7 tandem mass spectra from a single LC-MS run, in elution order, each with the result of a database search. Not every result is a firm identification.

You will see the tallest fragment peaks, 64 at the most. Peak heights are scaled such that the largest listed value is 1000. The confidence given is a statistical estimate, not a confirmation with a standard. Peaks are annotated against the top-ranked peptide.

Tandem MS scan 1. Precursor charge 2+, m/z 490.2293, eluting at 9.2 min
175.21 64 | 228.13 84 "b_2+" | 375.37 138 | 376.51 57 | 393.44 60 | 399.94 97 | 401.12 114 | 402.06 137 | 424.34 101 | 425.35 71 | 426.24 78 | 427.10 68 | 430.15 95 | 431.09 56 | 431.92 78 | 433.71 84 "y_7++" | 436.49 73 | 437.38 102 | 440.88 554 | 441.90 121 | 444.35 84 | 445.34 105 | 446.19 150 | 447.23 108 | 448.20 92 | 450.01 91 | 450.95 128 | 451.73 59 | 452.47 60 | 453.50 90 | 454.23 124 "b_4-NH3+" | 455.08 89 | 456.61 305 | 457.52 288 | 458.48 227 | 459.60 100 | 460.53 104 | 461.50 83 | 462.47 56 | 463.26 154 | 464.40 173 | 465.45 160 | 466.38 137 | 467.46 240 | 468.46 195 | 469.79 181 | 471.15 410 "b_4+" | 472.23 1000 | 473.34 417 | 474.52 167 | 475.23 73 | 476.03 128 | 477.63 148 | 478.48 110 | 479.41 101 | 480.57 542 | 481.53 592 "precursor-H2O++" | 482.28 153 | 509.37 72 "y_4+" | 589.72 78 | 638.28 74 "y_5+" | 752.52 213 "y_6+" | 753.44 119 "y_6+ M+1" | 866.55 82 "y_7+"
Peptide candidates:
  INNENM[Oxidation]TK, 90%
Modified residues: oxidation on M6 | Taxon: Homo sapiens

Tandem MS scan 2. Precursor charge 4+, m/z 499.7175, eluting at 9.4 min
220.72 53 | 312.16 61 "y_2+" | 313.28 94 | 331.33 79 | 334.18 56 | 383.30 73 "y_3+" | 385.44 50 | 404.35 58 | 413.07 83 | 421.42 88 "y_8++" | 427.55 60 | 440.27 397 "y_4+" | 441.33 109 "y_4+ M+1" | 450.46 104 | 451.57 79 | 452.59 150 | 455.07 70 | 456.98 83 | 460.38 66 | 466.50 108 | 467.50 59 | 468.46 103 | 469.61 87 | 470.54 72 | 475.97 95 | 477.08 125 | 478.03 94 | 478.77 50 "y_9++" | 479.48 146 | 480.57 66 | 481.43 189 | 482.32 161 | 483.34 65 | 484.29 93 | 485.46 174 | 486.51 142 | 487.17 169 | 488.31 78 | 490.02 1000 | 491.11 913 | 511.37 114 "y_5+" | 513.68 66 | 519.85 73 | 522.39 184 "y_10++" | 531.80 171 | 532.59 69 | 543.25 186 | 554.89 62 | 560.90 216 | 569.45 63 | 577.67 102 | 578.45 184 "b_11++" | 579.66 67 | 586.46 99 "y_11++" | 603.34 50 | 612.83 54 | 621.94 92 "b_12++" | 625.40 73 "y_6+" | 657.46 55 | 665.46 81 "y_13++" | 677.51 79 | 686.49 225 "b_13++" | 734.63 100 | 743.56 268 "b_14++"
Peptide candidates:
  GNKHDDGTQSDSENAGAHR, 99%
Modified residues: none | Taxon: Homo sapiens

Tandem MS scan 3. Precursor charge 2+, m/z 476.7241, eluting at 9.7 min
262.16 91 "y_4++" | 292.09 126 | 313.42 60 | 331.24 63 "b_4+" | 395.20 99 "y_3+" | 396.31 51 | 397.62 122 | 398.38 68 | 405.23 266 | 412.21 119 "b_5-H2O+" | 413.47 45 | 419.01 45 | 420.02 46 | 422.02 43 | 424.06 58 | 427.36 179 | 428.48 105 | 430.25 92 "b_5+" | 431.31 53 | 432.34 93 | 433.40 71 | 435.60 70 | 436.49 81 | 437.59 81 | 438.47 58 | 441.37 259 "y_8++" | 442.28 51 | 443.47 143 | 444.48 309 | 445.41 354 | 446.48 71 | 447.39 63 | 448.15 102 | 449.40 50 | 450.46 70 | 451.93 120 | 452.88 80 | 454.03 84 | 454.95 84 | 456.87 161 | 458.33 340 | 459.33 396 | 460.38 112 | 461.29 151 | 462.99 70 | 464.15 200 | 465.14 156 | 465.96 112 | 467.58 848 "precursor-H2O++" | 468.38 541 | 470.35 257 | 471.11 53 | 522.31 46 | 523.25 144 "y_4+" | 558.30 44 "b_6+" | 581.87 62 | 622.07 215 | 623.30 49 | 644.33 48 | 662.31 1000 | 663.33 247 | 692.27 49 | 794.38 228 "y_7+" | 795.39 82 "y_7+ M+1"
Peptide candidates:
  ASGDVQTM[Oxidation]K, 99%
Modified residues: oxidation on M8 | Taxon: Homo sapiens

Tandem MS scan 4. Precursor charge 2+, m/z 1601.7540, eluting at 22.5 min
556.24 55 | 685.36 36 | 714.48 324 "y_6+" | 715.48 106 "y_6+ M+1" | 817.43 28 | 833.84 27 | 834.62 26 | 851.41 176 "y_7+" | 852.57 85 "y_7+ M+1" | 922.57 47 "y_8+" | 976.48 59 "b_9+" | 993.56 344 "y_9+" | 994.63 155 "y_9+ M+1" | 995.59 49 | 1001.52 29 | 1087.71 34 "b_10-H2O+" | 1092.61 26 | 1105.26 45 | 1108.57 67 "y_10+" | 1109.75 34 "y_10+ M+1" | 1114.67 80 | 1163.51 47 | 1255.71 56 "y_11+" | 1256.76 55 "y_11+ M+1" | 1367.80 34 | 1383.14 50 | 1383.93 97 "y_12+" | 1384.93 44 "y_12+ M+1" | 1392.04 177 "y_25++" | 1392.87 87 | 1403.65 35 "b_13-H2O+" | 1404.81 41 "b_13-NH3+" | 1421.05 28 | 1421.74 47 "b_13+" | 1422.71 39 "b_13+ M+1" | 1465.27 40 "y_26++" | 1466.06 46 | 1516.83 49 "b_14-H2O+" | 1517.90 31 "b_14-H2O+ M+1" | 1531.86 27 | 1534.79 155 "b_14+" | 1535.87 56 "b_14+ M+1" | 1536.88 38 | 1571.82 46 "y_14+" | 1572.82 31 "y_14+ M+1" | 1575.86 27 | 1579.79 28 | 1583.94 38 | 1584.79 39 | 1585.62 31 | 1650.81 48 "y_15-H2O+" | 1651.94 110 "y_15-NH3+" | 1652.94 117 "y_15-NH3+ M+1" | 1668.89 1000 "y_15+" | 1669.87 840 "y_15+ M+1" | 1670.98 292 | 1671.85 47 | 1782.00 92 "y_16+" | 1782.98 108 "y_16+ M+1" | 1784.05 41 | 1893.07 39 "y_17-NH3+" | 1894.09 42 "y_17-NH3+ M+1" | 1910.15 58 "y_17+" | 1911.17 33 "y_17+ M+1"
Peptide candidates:
  AAMFPETLDEGMQIPSTQFDAAHPTNVQR, 99%
Modified residues: none | Taxon: Homo sapiens

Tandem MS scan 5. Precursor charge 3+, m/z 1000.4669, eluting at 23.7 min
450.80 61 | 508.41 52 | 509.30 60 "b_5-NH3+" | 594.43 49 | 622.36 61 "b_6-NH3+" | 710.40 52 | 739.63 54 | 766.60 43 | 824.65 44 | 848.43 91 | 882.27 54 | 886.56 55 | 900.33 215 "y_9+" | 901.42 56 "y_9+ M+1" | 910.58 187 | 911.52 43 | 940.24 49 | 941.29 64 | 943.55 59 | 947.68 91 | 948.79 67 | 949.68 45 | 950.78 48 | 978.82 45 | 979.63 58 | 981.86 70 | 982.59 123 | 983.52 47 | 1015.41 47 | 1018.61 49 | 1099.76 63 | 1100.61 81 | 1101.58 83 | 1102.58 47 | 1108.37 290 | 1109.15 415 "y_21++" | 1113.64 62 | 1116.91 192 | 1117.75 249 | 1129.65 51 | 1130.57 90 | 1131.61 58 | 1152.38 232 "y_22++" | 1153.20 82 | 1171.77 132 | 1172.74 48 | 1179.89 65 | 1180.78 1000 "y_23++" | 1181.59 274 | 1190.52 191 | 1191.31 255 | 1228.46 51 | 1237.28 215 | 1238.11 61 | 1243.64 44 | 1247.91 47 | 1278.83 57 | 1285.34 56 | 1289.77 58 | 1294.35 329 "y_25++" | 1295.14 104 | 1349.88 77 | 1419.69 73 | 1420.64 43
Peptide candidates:
  IGIQNLGSPLWGDDICCAENGGNSHSLTK, 90%
Taxon: Homo sapiens

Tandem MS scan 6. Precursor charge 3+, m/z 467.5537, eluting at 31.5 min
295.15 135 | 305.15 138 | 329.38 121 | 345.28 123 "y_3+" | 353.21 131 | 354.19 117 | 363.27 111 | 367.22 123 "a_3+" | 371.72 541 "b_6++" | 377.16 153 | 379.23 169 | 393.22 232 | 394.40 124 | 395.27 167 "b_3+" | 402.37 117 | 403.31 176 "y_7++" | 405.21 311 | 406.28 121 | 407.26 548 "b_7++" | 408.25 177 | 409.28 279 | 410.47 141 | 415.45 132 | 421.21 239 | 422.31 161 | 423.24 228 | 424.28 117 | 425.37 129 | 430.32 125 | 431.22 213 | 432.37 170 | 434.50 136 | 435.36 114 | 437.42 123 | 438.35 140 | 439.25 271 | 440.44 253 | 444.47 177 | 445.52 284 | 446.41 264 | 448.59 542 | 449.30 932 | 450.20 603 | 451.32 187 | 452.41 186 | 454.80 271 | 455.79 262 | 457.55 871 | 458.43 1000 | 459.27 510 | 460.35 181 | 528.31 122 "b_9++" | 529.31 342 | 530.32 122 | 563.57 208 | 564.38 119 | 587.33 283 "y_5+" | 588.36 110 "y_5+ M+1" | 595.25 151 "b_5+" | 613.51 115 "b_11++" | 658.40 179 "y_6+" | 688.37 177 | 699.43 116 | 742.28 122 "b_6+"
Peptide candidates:
  HQEAEM[Oxidation]AQNAVR as its M+1 isotope, 80%

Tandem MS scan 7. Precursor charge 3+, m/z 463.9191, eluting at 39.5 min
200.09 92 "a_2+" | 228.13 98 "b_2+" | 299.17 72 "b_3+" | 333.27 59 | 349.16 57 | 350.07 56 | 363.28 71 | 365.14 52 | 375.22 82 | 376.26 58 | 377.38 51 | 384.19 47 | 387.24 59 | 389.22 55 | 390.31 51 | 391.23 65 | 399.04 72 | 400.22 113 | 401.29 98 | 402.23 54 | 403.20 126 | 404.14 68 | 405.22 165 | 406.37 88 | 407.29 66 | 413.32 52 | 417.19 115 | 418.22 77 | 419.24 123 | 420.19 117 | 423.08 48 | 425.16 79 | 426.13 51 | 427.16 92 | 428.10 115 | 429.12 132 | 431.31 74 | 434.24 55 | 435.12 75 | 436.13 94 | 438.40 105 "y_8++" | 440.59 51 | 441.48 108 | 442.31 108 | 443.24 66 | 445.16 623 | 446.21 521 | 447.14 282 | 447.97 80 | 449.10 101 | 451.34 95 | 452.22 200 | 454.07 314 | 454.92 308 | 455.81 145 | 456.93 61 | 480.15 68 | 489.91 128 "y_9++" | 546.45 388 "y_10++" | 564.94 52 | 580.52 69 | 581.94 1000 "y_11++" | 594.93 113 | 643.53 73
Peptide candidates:
  NLALCPANHAPLR, 90%
Taxon: Homo sapiens

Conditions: The sample was taken from Homo sapiens. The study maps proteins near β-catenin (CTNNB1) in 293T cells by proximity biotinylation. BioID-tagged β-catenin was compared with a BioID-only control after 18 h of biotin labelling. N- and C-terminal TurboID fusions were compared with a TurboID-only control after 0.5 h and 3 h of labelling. The sample: strain: HEK293T; material: cells, streptavidin pull-down of biotinylated proteins; genotype: BioID-CTNNB1 fusion, transient; treatment: biotin; dose: 50 µM biotin; time: 18 h biotin labelling; medium: DMEM with 10% fetal bovine serum. Proteins were digested with trypsin. MS2 spectra: CID, acquired on LTQ Orbitrap Velos. Fragment masses are of low resolution, good to about 0.5 m/z.